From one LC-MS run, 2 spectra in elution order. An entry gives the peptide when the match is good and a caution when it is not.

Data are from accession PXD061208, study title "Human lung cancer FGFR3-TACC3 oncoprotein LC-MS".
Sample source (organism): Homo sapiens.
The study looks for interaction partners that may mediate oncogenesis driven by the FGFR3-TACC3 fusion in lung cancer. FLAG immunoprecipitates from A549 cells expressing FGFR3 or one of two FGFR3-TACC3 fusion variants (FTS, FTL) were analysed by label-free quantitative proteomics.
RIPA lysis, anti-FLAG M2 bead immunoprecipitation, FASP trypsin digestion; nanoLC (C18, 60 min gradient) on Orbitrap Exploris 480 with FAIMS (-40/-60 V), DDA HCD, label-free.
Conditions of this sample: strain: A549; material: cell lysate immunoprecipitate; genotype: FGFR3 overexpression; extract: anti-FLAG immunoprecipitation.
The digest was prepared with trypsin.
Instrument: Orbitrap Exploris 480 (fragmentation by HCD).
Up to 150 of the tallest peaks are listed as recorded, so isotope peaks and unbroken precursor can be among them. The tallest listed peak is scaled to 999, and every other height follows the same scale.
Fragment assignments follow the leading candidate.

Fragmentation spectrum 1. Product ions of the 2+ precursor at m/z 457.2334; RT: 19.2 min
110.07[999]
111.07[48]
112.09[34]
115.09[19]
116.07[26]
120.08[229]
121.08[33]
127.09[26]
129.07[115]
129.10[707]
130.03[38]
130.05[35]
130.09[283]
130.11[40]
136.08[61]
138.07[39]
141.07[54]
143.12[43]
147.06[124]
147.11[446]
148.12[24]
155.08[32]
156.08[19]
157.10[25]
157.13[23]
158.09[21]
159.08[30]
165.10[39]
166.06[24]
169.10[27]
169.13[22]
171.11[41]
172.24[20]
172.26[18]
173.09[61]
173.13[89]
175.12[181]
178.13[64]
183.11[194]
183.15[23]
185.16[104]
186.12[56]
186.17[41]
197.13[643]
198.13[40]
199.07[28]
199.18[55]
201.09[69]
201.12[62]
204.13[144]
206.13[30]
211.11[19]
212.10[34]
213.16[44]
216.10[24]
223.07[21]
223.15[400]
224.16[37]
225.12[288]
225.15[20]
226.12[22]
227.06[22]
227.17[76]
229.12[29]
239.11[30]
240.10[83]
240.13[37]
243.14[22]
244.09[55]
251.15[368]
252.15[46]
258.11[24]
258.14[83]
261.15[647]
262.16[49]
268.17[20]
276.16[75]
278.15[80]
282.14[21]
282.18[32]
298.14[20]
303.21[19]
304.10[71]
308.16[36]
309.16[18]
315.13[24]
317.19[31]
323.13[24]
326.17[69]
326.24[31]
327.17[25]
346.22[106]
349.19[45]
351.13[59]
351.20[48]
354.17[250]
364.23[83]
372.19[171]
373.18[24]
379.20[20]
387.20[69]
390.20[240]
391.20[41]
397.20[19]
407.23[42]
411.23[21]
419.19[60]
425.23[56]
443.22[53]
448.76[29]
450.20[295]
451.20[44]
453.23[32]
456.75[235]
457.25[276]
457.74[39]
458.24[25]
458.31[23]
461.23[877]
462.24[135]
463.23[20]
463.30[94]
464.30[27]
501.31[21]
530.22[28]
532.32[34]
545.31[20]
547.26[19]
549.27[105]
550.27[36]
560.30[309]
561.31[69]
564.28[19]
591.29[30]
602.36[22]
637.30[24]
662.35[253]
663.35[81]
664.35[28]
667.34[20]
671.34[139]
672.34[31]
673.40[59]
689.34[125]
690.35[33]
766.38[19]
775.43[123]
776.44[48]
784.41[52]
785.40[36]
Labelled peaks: 129.10 -> y1-H2O, 130.09 -> y1-NH3, 147.11 -> y1, 148.12 -> y1 iso1, 186.12 -> y2-H2O, 197.13 -> a2, 198.13 -> a2 iso1, 204.13 -> y2, 225.12 -> b2, 244.09 -> internal EGG, 261.15 -> y3, 262.16 -> y3 iso1, 315.13 -> internal AEGG, 326.17 -> a3, 327.17 -> a3 iso1, 354.17 -> b3, 372.19 -> y4-H2O, 390.20 -> y4, 391.20 -> y4 iso1, 443.22 -> y5-H2O, 453.23 -> b4, 461.23 -> y5, 462.24 -> y5 iso1, 560.30 -> y6, 561.31 -> y6 iso1, 671.34 -> y7-H2O, 672.34 -> y7-H2O iso1, 689.34 -> y7, 690.35 -> y7 iso1, 785.40 -> y8-NH3
ID: E[-18.0106]LEVAEGGK
Match confidence: leaning, 80%
Also possible: ELE[-18.0106]VAEGGK (doubtful, 5%)
The fragments leave the site open.

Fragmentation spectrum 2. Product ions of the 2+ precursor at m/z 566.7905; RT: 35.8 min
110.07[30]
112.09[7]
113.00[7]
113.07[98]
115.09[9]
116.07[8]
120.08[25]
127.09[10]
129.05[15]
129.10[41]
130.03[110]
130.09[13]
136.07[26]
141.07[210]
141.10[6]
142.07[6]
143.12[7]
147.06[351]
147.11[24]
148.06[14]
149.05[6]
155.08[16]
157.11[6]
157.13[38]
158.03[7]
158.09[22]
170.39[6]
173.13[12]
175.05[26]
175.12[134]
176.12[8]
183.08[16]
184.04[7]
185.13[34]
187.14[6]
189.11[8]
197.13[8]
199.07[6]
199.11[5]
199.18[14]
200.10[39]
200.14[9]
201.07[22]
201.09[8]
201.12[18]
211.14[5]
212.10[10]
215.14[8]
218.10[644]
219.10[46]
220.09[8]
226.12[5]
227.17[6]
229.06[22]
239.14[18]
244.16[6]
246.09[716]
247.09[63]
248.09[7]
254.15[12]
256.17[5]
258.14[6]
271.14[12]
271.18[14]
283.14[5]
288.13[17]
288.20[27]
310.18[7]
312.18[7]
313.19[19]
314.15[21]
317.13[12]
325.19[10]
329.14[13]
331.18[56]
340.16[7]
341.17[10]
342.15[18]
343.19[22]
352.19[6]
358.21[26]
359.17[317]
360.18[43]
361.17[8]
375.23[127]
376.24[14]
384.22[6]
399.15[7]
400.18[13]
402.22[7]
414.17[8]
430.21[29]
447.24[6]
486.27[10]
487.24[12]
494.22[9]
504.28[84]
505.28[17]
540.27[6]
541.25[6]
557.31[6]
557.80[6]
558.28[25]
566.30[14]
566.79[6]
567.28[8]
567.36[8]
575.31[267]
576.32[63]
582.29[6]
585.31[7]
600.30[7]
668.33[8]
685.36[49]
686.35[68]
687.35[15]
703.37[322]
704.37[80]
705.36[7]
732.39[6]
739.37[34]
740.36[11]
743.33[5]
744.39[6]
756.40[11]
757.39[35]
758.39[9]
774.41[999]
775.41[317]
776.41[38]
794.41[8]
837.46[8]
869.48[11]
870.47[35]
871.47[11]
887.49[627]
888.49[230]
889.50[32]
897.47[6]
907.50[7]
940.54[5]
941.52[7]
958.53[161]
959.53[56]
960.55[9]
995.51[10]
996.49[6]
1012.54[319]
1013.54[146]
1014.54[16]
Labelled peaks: 112.09 -> imm. R-NH3, 147.06 -> a1, 148.06 -> a1 iso1, 157.11 -> y1-H2O, 157.13 -> internal AI-CO, 158.09 -> y1-NH3, 173.13 -> internal SL-CO, 175.12 -> y1, 176.12 -> y1 iso1, 185.13 -> internal AI, 200.10 -> internal AQ, 201.12 -> internal SL, 218.10 -> a2, 219.10 -> a2 iso1, 246.09 -> b2, 247.09 -> b2 iso1, 256.17 -> internal AIA, 271.14 -> internal AQA, 271.18 -> y2-NH3, 288.20 -> y2, 313.19 -> internal IAQ, 329.14 -> internal QAE, 331.18 -> a3, 343.19 -> y6-H2O(2+), 352.19 -> y6(2+), 358.21 -> y3-NH3, 359.17 -> b3, 360.18 -> b3 iso1, 375.23 -> y3, 376.24 -> y3 iso1, 384.22 -> internal AIAQ, 400.18 -> internal AQAE, 402.22 -> a4, 430.21 -> b4, 486.27 -> y4-H2O, 487.24 -> y4-NH3, 504.28 -> y4, 505.28 -> y4 iso1, 541.25 -> b5-NH3, 566.79 -> precursor(2+), 575.31 -> y5, 576.32 -> y5 iso1, 685.36 -> y6-H2O, 686.35 -> y6-NH3, 687.35 -> y6-NH3 iso1, 703.37 -> y6, 704.37 -> y6 iso1, 756.40 -> y7-H2O, 757.39 -> y7-NH3, 758.39 -> y7-NH3 iso1, 774.41 -> y7, 775.41 -> y7 iso1, 776.41 -> y7 iso2, 869.48 -> y8-H2O, 870.47 -> y8-NH3, 871.47 -> y8-NH3 iso1, 887.49 -> y8, 888.49 -> y8 iso1, 889.50 -> y8 iso2, 958.53 -> y9, 959.53 -> y9 iso1
ID: C[+71.0371]AIAQAESLR
Match confidence: fairly confident, 90%
Also possible: none close